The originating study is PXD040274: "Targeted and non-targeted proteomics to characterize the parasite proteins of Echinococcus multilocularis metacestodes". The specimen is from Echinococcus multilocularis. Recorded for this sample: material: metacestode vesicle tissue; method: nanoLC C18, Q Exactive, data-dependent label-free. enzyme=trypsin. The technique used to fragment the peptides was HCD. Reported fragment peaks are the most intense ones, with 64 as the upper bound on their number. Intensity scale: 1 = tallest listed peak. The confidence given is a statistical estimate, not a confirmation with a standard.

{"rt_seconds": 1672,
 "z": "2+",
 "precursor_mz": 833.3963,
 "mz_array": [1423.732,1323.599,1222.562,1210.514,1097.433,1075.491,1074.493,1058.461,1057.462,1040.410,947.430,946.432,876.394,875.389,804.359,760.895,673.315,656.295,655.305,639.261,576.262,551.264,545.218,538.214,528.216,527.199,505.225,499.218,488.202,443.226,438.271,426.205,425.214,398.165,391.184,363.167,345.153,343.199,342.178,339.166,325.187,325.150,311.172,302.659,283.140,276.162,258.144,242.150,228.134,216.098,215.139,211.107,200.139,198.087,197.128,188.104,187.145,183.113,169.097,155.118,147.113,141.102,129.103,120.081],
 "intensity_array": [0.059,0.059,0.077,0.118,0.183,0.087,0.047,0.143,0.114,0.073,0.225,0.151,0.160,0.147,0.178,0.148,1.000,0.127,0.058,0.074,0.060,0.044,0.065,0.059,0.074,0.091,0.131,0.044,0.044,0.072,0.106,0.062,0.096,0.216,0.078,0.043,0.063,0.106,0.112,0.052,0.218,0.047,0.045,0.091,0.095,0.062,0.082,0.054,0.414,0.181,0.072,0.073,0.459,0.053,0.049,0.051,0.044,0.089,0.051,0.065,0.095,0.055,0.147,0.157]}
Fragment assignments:
147.11 y1
538.21 y4
639.26 y5
1040.41 y10
1097.43 y11
1210.51 y12
1323.60 y13
242.15 b3
343.20 b4
129.10 y1-H2O
200.14 y2-H2O
325.19 b4-H2O
438.27 b5-H2O
Best hit: GAITIIGGGDTATC[Carbamidomethyl]C[Carbamidomethyl]AK (90%)
Calculated monoisotopic mass: 1664.7862 Da; Precursor mass error: -4.9 ppm; Matched intensity: 23%; Backbone bonds with an ion: 8 of 16; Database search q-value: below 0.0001; Protein: Phosphoglycerate kinase (EmuJ_001043100, A0A068YDR2); Organism: Echinococcus multilocularis; Neutral mass: 1664.778 Da